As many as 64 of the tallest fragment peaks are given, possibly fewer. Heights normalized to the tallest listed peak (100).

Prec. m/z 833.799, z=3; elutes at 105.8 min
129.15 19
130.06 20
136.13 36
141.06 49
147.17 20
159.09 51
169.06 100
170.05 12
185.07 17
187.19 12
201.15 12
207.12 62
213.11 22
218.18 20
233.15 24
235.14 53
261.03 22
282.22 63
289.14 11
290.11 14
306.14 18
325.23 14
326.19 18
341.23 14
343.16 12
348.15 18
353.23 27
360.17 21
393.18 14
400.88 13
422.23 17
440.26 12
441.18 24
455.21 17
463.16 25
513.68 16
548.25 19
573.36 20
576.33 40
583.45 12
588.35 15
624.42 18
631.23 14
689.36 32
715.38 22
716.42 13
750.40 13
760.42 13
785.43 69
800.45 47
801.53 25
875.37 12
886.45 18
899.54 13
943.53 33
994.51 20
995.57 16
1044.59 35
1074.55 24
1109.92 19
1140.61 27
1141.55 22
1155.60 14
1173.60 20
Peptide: PALASALVTAIDHVGIAVPDLDAAAK - 98%
Chemical formula: C112H187N29O35; Calculated monoisotopic mass: 2498.3744 Da; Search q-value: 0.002; Species: Mycolicibacterium smegmatis; Neutral mass: 2498.375 Da; Order not fixed by the main ion series: P1-A2, A6-L7, V8-D12, H13-V14, G15-V18, P19-D20, L21-D22
Fragment ions:
129.15 19 y1-18
130.06 20 y1-17
136.13 36 unknown
141.06 49 a2
147.17 20 y1
159.09 51 unknown
169.06 100 b2
170.05 12 unknown
185.07 17 unknown
187.19 12 unknown
201.15 12 y2-17
207.12 62 unknown
213.11 22 unknown
218.18 20 y2
233.15 24 unknown
235.14 53 unknown
261.03 22 unknown
282.22 63 b3
289.14 11 y3
290.11 14 unknown
306.14 18 unknown
325.23 14 a4
326.19 18 unknown
341.23 14 unknown
343.16 12 y4-17
348.15 18 unknown
353.23 27 b4
360.17 21 y4
393.18 14 unknown
400.88 13 y8^2
422.23 17 b5-18
440.26 12 b5
441.18 24 unknown
455.21 17 unknown
463.16 25 unknown
513.68 16 unknown
548.25 19 unknown
573.36 20 unknown
576.33 40 unknown
583.45 12 unknown
588.35 15 y6
624.42 18 b7
631.23 14 unknown
689.36 32 y14^2
715.38 22 unknown
716.42 13 unknown
750.40 13 unknown
760.42 13 unknown
785.43 69 unknown
800.45 47 y8
801.53 25 y8 iso1
875.37 12 unknown
886.45 18 unknown
899.54 13 unknown
943.53 33 unknown
994.51 20 unknown
995.57 16 unknown
1044.59 35 unknown
1074.55 24 y22^2
1109.92 19 y23^2
1140.61 27 y12
1141.55 22 unknown
1155.60 14 unknown
1173.60 20 unknown

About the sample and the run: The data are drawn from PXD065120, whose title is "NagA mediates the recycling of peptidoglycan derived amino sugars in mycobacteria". The sample under study is from Mycolicibacterium smegmatis. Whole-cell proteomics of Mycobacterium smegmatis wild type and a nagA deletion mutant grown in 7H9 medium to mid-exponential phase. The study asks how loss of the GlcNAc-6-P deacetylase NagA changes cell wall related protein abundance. The sample: material: whole cells; medium: Middlebrook 7H9; time: mid-exponential phase (OD600 0.8); genotype: nagA deletion mutant. Proteolysis was carried out with trypsin. For these measurements the instrument was Orbitrap Fusion. Low-resolution MS/MS; allow 0.5 m/z on fragment masses.